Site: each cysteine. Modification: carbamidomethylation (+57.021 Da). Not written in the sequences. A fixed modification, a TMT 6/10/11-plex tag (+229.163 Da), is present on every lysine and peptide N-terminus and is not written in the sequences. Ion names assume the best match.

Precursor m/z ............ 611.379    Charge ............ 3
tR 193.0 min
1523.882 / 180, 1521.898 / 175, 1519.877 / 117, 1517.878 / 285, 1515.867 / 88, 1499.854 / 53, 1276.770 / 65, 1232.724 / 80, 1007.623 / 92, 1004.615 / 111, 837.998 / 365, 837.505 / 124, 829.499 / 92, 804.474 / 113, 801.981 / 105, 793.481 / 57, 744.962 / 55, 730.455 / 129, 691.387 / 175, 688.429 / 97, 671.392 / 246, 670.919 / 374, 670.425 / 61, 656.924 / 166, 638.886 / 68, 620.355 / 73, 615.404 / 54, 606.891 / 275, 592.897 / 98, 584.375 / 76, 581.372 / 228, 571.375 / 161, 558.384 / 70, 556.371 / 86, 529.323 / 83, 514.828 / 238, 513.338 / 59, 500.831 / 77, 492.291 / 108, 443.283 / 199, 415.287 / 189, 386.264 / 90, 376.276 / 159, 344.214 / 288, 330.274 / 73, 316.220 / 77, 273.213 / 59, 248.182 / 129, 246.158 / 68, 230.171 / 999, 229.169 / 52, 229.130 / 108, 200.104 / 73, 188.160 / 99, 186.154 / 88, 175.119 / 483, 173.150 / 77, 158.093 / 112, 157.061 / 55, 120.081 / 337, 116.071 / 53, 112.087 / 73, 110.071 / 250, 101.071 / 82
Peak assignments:
175.119	y1 +R
246.158	y2 +A
492.291	y4 +FV
620.355	y5 +Q
691.387	y6 +A
804.474	y7 +L
581.372	y8 2+ +K
1276.770	y9 +D
638.886	y9 2+
744.962	y11 2+ +VI
344.214	b1 +N
443.283	b2 +V
556.371	b3 +I
671.392	b4 +D
514.828	b5 2+ +K
571.375	b6 2+ +L
606.891	b7 2+ +A
670.919	b8 2+ +Q
829.499	b11 2+ +FVA
158.093	y1-NH3
229.130	y2-NH3
316.220	a1
415.287	a2
200.104	internal-AQ
101.071	imm Q
112.087	imm R-NH3
120.081	imm F
230.171	cleaved tag
Candidate sequences:
#1 NVIDKLAQFVAR [99%]
Mods: only the fixed ones
Chemical formula: C78[13C]8H144N20[15N]2O21
Calculated monoisotopic mass: 1831.1085 Da
Share of listed intensity explained: 58%
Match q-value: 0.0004
Source protein: Calcium homeostasis endoplasmic reticulum protein (Cherp, Q8CGZ0)
Taxon: Mus musculus
Neutral mass: 1831.115 Da
Order not fixed by the main ion series: F9-V10

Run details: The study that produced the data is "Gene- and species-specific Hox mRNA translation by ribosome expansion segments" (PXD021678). Derived from Mus musculus. Experimental condition: strain: C3H/10T1/2; material: cell lysate; extract: 4xS1m aptamer RNA pulldown, RNase A eluate. Cleavage enzyme: trypsin. MS/MS on LTQ Orbitrap Elite, fragmentation by HCD.